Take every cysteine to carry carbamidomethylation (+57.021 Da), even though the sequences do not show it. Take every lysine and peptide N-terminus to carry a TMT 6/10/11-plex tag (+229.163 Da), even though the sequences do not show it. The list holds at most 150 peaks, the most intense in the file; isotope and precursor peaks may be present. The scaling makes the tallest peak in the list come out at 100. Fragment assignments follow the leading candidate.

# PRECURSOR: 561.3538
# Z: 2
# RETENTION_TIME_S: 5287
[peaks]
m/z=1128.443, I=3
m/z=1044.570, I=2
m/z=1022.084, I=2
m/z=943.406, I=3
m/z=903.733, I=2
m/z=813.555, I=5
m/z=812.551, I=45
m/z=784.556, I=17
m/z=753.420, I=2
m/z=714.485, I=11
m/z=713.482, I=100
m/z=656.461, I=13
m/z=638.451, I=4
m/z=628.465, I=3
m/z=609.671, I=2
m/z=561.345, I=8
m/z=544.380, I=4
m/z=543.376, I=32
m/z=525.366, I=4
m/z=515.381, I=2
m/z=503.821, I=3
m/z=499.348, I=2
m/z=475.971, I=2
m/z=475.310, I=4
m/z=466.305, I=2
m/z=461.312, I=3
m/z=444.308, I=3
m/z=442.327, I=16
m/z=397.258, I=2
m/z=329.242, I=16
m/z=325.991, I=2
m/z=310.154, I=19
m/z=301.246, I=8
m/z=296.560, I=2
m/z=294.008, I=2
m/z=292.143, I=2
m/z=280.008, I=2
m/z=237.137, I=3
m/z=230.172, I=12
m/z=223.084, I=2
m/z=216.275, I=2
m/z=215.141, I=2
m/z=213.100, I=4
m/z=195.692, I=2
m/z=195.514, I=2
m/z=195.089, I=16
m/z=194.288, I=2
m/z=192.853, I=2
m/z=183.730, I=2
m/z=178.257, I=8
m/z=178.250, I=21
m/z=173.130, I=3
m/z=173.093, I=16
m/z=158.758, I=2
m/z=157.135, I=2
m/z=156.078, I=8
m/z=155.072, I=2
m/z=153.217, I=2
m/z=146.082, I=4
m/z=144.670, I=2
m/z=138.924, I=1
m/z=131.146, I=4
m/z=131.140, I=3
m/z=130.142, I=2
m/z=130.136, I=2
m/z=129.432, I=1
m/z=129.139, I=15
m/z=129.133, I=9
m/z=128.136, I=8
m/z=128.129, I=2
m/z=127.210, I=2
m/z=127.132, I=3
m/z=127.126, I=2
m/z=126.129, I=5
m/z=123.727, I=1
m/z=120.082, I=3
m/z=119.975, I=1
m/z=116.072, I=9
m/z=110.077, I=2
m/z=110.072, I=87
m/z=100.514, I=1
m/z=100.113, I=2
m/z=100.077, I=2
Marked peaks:
110.072	Imm-H
116.072	y1
126.129	reporter
127.126	reporter
127.132	reporter
128.129	reporter
128.136	reporter
129.133	reporter
129.139	reporter
130.136	reporter
130.142	reporter
131.140	reporter
131.146	reporter
173.093	y2
195.089	internal HG
215.141	internal LT
230.172	cleaved tag
237.137	internal VH
292.143	y3-H2O
301.246	a1
310.154	y3
329.242	b1
442.327	b2
466.305	b7-H2O^2+
475.310	b7^2+
503.821	b8^2+
515.381	a3
525.366	b3-H2O
543.376	b3
544.380	b3 isotope
628.465	a4
638.451	b4-H2O
656.461	b4
713.482	b5
714.485	b5 isotope
784.556	a6
812.551	b6
813.555	b6 isotope
Candidate: VLTIGVHGP (99%)
Monoisotopic mass: 1120.6807 Da
Precursor mass error: +11.0 ppm
Cleavages seen: 8 of 8
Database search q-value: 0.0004
Protein match: LUD domain-containing protein (Dhaf_3084, B8G046)
Organism: Desulfitobacterium hafniense
Precursor neutral mass: 1120.693 Da
Termini: one end was not made by the enzyme
Order taken from the database: none

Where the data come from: Sampled organism(s): Desulfitobacterium hafniense DCB-2. Recorded for this sample: strain: DCB-2; material: cells; extract: OFF-Gel peptide fraction; fraction: 10. Enzymatic digestion was performed using trypsin. Mass spectrometer: Orbitrap Fusion Lumos. Fragmentation method: HCD.